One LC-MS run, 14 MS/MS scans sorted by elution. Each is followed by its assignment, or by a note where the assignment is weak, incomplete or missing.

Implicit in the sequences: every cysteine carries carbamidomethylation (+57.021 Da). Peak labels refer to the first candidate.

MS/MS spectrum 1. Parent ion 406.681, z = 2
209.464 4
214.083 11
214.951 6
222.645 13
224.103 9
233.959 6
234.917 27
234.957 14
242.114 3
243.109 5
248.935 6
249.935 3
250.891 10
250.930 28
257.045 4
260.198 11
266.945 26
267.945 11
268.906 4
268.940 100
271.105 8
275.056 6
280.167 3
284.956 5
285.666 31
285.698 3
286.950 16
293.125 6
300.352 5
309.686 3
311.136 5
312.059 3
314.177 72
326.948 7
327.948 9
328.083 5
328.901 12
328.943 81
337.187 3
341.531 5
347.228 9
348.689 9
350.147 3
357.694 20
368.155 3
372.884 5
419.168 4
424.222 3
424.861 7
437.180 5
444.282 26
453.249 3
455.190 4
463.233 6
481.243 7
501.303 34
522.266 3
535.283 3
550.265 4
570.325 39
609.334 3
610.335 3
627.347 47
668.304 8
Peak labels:
214.08 b3-H3PO4
222.65 y4++
224.10 int GPS-H2O
242.11 int GPS
260.20 y2
271.11 b4-H3PO4
285.67 y6-H3PO4++
312.06 b3
314.18 y7-H3PO4++
347.23 y3
357.69 precursor-H3PO4++
368.16 b5-H3PO4
444.28 y4
455.19 b6-H3PO4
501.30 y5
570.33 y6-H3PO4
627.35 y7-H3PO4
668.30 y6
Suggested sequence: SGS[+79.9663]GPSLK (99%)
Intensity explained: 41%; Source protein: Leukosialin (SPN, P16150); Species: Homo sapiens; Order not shown by the fragments: S1-G2, L7-K8

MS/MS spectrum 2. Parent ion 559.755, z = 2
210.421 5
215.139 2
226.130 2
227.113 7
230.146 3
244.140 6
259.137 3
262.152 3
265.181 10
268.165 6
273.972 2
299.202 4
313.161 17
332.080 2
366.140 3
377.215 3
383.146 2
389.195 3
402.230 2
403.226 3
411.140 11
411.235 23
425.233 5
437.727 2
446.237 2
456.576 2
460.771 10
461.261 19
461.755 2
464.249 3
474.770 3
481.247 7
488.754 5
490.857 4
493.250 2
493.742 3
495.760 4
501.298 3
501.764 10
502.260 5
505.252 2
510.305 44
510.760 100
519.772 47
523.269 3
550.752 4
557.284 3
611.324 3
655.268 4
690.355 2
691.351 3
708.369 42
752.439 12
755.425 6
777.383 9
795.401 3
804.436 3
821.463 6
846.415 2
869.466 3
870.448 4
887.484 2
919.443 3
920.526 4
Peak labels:
226.13 b2-H2O
227.11 b2-NH3
244.14 b2
259.14 y2-NH3
313.16 b3-H3PO4
377.22 y3
383.15 a3
389.20 y7-H3PO4++
411.14 b3
446.24 y4-H2O
464.25 y4
510.76 precursor-H3PO4++
550.75 precursor-H2O++
557.28 b5-H3PO4
611.32 y5
655.27 b5
690.36 y6-H2O
691.35 y6-NH3
708.37 y6
777.38 y7-H3PO4
846.42 b8-H3PO4
Suggested sequence: SRS[+79.9663]PFSTTR (99%)
Intensity explained: 44%; Source protein: E3 ubiquitin-protein ligase Praja-1 (PJA1, Q8NG27); Species: Homo sapiens; Order not shown by the fragments: S1-R2, T7-R9

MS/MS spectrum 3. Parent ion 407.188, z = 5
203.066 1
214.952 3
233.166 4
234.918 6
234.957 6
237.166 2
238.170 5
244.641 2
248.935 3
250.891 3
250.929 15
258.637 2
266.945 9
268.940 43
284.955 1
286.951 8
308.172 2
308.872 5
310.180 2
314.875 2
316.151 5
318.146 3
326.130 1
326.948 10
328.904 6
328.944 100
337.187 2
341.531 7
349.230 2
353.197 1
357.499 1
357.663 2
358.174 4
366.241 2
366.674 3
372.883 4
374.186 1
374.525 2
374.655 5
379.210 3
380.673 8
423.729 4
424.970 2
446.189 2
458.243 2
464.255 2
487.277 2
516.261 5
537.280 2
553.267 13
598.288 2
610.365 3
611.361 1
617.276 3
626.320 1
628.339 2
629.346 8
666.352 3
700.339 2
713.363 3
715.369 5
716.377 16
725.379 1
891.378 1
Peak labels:
258.64 b5++
308.17 b3
310.18 y2
316.15 b6++
379.21 b4
380.67 b7++
423.73 y7++
446.19 b8++
458.24 y8-H3PO4++
464.26 y4
516.26 b5
891.38 b8
Suggested sequence: HGLAHDEMKS[+79.9663]PREPGYK (90%)
Intensity explained: 10%; Source protein: Thyroid hormone receptor-associated protein 3 (THRAP3, Q9Y2W1); Species: Homo sapiens; Order not shown by the fragments: H1-L3, K9-S10, P11-E13, P14-G15, Y16-K17

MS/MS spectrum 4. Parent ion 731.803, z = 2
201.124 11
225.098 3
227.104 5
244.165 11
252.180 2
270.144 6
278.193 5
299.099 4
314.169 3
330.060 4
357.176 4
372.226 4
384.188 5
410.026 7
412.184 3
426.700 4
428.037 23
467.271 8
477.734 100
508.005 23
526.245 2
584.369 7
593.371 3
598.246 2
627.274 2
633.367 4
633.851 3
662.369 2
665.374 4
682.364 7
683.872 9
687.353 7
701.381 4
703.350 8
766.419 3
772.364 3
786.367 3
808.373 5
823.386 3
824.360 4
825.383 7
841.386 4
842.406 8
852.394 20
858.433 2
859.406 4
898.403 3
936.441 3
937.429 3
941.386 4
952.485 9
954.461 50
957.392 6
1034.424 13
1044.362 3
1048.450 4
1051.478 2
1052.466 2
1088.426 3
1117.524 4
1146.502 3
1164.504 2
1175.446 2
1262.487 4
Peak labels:
201.12 b2
244.17 y2
270.14 b3-H2O
357.18 b4-H2O
372.23 y3
703.35 y6
772.36 y7-H3PO4
859.41 y8-H3PO4
957.39 y8
1088.43 y9
1164.50 y11-H3PO4
1175.45 y10
1262.49 y11
Suggested sequence: VTSSMSS[+79.9663]PSM[+15.9949]QPK (90%)
Intensity explained: 14%; Source protein: Liprin-alpha-1 (PPFIA1, Q13136); Species: Homo sapiens; Order not shown by the fragments: V1-T2, S6-S7, P8-M10, P12-K13

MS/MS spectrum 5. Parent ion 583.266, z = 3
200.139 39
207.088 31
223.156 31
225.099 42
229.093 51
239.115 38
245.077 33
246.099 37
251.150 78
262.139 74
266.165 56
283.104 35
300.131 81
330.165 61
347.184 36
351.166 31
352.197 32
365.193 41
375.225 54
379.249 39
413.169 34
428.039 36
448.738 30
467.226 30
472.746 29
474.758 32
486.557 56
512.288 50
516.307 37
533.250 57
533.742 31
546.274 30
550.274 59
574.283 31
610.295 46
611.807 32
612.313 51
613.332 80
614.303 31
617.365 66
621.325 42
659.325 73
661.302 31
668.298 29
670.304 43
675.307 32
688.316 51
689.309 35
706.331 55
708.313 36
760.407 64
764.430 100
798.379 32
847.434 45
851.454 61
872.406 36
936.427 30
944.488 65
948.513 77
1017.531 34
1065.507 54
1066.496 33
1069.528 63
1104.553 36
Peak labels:
262.14 y2
283.10 b3-NH3
300.13 b3
352.20 int THL
365.19 int NIH
375.23 y3
467.23 int THLD
472.75 y8++
512.29 y4
533.25 b5-NH3
550.27 b5
613.33 y5
668.30 y11++
706.33 b7-H3PO4
760.41 y6
847.43 y7
944.49 y8
Suggested sequence: ANNIHSS[+79.9663]PSFTHLDK (70%); else ANNIHS[+79.9663]SPSFTHLDK (30%)
Positional isomers that this scan does not fully resolve.
Source protein: Microcephalin (MCPH1, Q8NEM0); Species: Homo sapiens

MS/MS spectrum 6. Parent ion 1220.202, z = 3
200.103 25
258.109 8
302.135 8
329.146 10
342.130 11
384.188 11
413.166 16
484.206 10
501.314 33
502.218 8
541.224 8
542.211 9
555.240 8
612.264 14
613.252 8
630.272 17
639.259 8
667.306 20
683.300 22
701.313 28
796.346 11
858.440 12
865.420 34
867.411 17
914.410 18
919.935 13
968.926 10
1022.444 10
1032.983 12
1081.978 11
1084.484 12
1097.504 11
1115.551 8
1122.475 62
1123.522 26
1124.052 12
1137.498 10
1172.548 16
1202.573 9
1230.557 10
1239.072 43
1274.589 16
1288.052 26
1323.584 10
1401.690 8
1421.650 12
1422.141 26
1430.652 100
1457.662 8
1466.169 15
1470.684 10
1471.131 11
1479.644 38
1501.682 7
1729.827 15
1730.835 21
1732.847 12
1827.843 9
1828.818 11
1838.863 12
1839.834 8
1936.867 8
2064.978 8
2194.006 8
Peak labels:
200.10 b2
258.11 int QE
302.14 int TEA
329.15 b3
342.13 int DEP
384.19 int APSQ
413.17 b4-NH3
501.31 y4
541.22 b5-H2O
542.21 b5-NH3
612.26 b6-H2O
613.25 b6-NH3
630.27 b6
639.26 int PADEPE
683.30 b7-H2O
701.31 b7
858.44 y7
919.94 y17-H3PO4++
968.93 y17++
1032.98 y19-H3PO4++
1081.98 y19++
1084.48 b11
1097.50 y20-H3PO4++
1115.55 y9
1137.50 y20-H2O++
1202.57 y10
1239.07 y23-H3PO4++
1274.59 y24-H3PO4++
1288.05 y23++
1323.58 y24++
1401.69 y12
1430.65 y27-H3PO4++
1466.17 y28-H3PO4++
1471.13 y27-NH3++
1479.64 y27++
1501.68 y29-H3PO4++
1838.86 y17-H3PO4
1936.87 y17
2064.98 y19-H3PO4
2194.01 y20-H3PO4
Suggested sequence: AQETEAAPSQAPADEPEPES[+79.9663]AAAQSQENQDTRPK (85%); else something else (15%)
Intensity explained: 62%; Source protein: Melanoma-associated antigen D2 (MAGED2, Q9UNF1); Species: Homo sapiens; Order not shown by the fragments: A1-Q2, T4-A6, P8-Q10, P12-E15, P16-E17, P18-A22, A23-Q24, Q26-E27, N28-D30, T31-K34

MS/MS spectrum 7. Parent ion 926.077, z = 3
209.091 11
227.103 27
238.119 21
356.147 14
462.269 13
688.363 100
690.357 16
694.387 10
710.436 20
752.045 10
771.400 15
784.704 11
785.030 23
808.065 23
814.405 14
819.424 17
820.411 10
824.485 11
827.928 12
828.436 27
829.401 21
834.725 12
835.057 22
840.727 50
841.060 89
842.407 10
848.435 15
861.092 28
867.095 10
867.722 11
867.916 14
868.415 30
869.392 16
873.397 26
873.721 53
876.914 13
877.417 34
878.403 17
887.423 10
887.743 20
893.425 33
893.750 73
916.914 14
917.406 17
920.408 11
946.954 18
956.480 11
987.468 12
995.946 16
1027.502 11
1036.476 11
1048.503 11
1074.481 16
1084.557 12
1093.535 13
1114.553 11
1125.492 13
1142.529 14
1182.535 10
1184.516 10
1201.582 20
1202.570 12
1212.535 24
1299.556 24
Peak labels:
238.12 b3-H2O
462.27 y4
688.36 y6
690.36 b15-H3PO4++
771.40 y7-H3PO4
869.39 y7
893.43 precursor-H3PO4+++
920.41 precursor-NH3+++
995.95 b21-H3PO4++
1027.50 y10-H3PO4
1036.48 y20++
1084.56 b12-H3PO4
1114.55 y11-H3PO4
1125.49 y10
1182.54 b12
1201.58 y12-H3PO4
1212.54 y11
1299.56 y12
Suggested sequence: SAPAS[+79.9663]PNHAGVLSAHSSGAQT[+79.9663]PESLSR (55%); else S[+79.9663]APASPNHAGVLSAHSSGAQT[+79.9663]PESLSR (35%)
Positional isomers that this scan does not fully resolve.
Source protein: Forkhead box protein K2 (FOXK2, Q01167); Species: Homo sapiens

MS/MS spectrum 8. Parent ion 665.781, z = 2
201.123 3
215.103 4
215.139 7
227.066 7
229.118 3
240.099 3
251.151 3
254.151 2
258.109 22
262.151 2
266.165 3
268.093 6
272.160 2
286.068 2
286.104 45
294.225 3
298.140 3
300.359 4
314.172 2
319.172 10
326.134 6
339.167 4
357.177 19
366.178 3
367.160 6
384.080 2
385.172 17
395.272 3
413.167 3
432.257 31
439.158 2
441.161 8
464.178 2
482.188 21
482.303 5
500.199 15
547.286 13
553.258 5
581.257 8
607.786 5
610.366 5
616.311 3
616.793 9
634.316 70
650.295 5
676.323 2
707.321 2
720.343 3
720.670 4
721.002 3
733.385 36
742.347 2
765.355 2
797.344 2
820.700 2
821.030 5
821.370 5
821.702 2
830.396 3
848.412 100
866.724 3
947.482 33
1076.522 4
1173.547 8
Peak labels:
201.12 int EV-CO
215.10 int VD
229.12 int EV
262.15 y2
286.10 b3-H3PO4
314.17 int VDV
319.17 y3
384.08 b3
385.17 b4-H3PO4
432.26 y4
500.20 b5-H3PO4
547.29 y5
616.31 y6-H2O
616.79 precursor-H3PO4++
634.32 y6
733.39 y7
830.40 y8-H2O
848.41 y8
947.48 y9
1076.52 y10
Suggested sequence: SS[+79.9663]EVDVSDLGSR (50%); else S[+79.9663]SEVDVSDLGSR (45%)
Positional isomers that this scan does not fully resolve.
Source protein: Single Ig IL-1-related receptor (SIGIRR, Q6IA17); Species: Homo sapiens

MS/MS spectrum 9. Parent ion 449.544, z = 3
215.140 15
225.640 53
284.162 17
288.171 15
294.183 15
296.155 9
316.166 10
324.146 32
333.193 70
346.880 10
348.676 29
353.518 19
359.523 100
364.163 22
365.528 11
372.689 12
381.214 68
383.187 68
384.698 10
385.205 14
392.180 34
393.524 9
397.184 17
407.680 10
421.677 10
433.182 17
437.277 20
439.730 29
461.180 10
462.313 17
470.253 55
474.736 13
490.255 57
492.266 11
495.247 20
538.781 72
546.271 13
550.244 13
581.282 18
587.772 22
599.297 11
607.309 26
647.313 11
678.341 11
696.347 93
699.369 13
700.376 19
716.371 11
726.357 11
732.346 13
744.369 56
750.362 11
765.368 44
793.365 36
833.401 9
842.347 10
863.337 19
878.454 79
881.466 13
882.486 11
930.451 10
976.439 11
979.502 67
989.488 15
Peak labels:
215.14 int TL
316.17 y2-NH3
324.15 int HW
333.19 y2
348.68 y5++
364.16 int PEH
383.19 y6-H3PO4++
392.18 y9+++
439.73 y7-H3PO4++
470.25 y3
490.26 y8-H3PO4++
538.78 y9-H3PO4++
550.24 int PEHW
581.28 y4-H2O
587.77 y9++
599.30 y4
678.34 y5-H2O
696.35 y5
765.37 y6-H3PO4
863.34 y6
878.45 y7-H3PO4
976.44 y7
979.50 y8-H3PO4
Suggested sequence: TAPTLS[+79.9663]PEHWK (99%)
Intensity explained: 53%; Source protein: Chromosome alignment-maintaining phosphoprotein 1 (CHAMP1, Q96JM3); Species: Homo sapiens; Order not shown by the fragments: T1-A2, P3-T4, W10-K11

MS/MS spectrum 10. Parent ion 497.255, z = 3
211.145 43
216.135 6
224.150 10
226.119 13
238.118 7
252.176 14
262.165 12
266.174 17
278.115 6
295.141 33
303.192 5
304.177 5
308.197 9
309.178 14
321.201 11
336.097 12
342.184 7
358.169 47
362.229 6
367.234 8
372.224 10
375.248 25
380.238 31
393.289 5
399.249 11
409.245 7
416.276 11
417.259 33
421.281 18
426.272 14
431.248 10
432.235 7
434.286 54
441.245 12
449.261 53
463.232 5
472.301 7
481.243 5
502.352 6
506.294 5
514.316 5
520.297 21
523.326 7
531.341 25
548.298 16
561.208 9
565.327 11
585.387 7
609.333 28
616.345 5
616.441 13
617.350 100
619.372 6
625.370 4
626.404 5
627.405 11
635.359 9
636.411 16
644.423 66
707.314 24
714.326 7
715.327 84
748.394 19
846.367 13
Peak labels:
216.14 b2
262.17 b5++
372.22 y3
409.25 b4-NH3
426.27 b4
432.24 b8-NH3++
441.25 y4-H3PO4
506.29 b5-NH3
523.33 b5
609.33 y6-H3PO4
636.41 b6
707.31 y6
Suggested sequence: SKPIPIM[+15.9949]PAS[+79.9663]PQK (90%)
Intensity explained: 13%; Source protein: Dynamin-1-like protein (DNM1L, O00429); Species: Homo sapiens; Order not shown by the fragments: S1-K2, P3-I4, P8-S10, P11-K13

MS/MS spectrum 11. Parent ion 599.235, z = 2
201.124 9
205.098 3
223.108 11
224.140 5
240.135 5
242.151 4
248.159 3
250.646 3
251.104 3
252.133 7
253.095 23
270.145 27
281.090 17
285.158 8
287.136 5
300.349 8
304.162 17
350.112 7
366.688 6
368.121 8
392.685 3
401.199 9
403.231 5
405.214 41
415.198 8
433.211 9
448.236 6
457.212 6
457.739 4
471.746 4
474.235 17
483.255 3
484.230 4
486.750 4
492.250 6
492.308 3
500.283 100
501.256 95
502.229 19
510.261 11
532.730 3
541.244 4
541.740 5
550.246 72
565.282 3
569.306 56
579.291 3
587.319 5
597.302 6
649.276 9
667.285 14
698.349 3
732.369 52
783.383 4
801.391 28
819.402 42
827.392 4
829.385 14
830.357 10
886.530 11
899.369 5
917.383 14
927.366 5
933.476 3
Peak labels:
201.12 int LS
223.11 int SY-CO
250.65 y4++
251.10 int SY
253.10 a2
270.15 b3-H3PO4
281.09 b2
285.16 y5-H3PO4++
287.14 y2-NH3
304.16 y2
350.11 b3-H2O
366.69 y6-H3PO4++
368.12 b3
403.23 y3
433.21 b4-H3PO4
483.26 y4-NH3
500.28 y4
550.25 precursor-H3PO4++
569.31 y5-H3PO4
649.28 y5-H2O
667.29 y5
732.37 y6-H3PO4
819.40 y7-H3PO4
899.37 y7-H2O
917.38 y7
Suggested sequence: S[+79.9663]LSYS[+79.9663]PVER (99%)
Intensity explained: 58%; Source protein: Serine/arginine repetitive matrix protein 2 (SRRM2, Q9UQ35); Species: Homo sapiens; Order not shown by the fragments: S1-L2, E8-R9

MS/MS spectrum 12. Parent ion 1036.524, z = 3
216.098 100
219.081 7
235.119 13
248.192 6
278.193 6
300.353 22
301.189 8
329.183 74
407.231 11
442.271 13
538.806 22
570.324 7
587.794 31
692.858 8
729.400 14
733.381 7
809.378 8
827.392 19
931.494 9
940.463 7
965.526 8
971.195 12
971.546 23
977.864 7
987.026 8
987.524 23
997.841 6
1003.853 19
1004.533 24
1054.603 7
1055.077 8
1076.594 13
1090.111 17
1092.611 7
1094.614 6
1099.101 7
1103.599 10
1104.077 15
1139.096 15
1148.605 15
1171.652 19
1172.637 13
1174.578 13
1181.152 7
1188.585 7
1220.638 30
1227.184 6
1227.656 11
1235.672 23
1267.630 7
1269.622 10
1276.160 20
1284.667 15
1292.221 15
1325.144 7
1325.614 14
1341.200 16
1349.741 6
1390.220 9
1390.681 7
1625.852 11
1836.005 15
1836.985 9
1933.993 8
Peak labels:
216.10 b2
235.12 int PH
301.19 a3
329.18 b3
407.23 y3
442.27 b4
538.81 y9-H3PO4++
570.32 b5
587.79 y9++
692.86 y11++
729.40 y6-H3PO4
733.38 b6
809.38 y6-H2O
827.39 y6
931.49 y16-H3PO4++
940.46 y7
1003.85 precursor-H3PO4+++
1076.59 y9-H3PO4
1103.60 y19-H3PO4++
1139.10 y20-H3PO4++
1148.61 b10
1174.58 y9
1220.64 y21-H3PO4++
1227.66 b11-H2O
1269.62 y21++
1284.67 y22-H3PO4++
1325.14 y22-NH3++
1341.20 y23-H3PO4++
1390.68 b24-H2O++
1625.85 b15-H3PO4
1836.01 b17-H3PO4
1933.99 b17
Suggested sequence: TNILQYASTRPPTLS[+79.9663]PIPHIPRS[+79.9663]PYK (80%); else TNILQYASTRPPT[+79.9663]LSPIPHIPRS[+79.9663]PYK (10%)
Positional isomers that this scan does not fully resolve.
Source protein: Retinoblastoma-associated protein (RB1, P06400); Species: Homo sapiens

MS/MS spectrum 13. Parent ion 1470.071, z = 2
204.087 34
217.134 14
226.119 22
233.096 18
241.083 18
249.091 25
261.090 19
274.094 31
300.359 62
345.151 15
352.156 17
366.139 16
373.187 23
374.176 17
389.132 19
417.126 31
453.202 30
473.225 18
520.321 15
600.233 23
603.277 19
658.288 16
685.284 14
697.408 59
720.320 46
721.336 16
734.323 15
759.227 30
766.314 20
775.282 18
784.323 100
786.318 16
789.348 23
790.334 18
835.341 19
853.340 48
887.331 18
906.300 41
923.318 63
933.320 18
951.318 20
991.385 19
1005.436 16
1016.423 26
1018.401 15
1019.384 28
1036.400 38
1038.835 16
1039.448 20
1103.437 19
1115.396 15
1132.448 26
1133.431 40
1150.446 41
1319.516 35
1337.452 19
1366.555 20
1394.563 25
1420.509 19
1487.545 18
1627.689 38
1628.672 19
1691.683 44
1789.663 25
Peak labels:
233.10 int EM-CO
249.09 int M[+15.9949]T
261.09 int EM
352.16 y3
373.19 int PFQ
389.13 a4
417.13 b4
453.20 y4
600.23 y5
720.32 y7-CH4SO
759.23 b8-NH3
766.31 y7-H2O
784.32 y7
853.34 y8-H3PO4
906.30 b9-NH3
923.32 b9
933.32 y8-H2O
951.32 y8
1018.40 b10-H2O
1019.38 b10-NH3
1036.40 b10
1103.44 y10-H3PO4
1132.45 b11-H2O
1133.43 b11-NH3
1150.45 b11
1319.52 y12-H3PO4
1394.56 b13
1691.68 y15-H3PO4
1789.66 y15
Suggested sequence: DDGEMGGNFLNPFQSESYS[+79.9663]PSM[+15.9949]TM[+15.9949]SV (90%)
Intensity explained: 55%; Source protein: Single-stranded DNA-binding protein 2 (SSBP2, P81877); Species: Homo sapiens; Order not shown by the fragments: D1-E4, M5-F9, P12-F13, Q14-Y18, P20-S21, M24-V26

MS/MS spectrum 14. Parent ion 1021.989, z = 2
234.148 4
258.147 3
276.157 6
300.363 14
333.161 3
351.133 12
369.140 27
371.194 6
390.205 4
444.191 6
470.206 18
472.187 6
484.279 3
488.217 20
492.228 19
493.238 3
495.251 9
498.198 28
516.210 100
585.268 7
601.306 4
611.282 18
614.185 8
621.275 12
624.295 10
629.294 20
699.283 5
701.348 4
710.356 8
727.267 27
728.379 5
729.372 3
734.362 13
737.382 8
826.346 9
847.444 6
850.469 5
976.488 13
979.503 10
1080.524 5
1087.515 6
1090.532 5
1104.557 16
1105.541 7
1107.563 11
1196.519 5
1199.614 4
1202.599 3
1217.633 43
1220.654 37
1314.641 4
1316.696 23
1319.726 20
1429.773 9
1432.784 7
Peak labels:
258.15 y2-H2O
276.16 y2
369.14 b4-H3PO4
371.19 int LQE
484.28 int LQEI
492.23 y4
516.21 b5-H3PO4
614.19 b5
621.28 y5
629.29 b6-H3PO4
727.27 b6
734.36 y6
826.35 b7
847.44 y7
976.49 y8
1087.52 y9-NH3
1104.56 y9
1196.52 b10
1199.61 y10-H2O
1217.63 y10
1316.70 y11
1429.77 y12
Suggested sequence: [-17.0265]-QSTS[+79.9663]FLVLQEILESEEK (60%); else [-17.0265]-QST[+79.9663]SFLVLQEILESEEK (20%); else [-17.0265]-QS[+79.9663]TSFLVLQEILESEEK (20%)
Positional isomers that this scan does not fully resolve.
Source protein: PDZ and LIM domain protein 1 (PDLIM1, O00151); Species: Homo sapiens

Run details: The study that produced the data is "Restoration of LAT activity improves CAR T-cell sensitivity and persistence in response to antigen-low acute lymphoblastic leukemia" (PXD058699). Species of origin: Homo sapiens. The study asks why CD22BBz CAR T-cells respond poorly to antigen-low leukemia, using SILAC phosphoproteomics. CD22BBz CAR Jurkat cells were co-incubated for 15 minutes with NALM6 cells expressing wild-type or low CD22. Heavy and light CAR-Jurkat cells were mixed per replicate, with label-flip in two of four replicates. Experimental condition: strain: Jurkat (CD22BBz CAR clone) co-incubated with NALM6; material: cells; time: 15 min co-incubation; extract: phosphopeptides (TiO2 and Fe-NTA enrichment); fraction: high pH fraction 6. Protease used: trypsin. The measurements used Q Exactive HF-X as the mass spectrometer and HCD for fragmentation.